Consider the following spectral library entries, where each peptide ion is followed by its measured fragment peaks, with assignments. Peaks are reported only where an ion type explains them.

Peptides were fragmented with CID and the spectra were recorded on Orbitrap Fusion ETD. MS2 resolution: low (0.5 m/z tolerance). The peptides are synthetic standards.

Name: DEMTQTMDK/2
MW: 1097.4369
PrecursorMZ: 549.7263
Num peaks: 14
217.04 78 a2
245.05 185 b2 or y2-17
262.13 55 y2
427.71 82 y7^2
477.06 62 b4
494.15 143 y4
540.54 999 precursor-18^2
605.12 62 b5
622.17 109 y5
723.25 265 y6
724.25 63 y6 isotope
854.28 362 y7
855.27 74 y7 isotope
952.27 53 b8
Certainty: 99%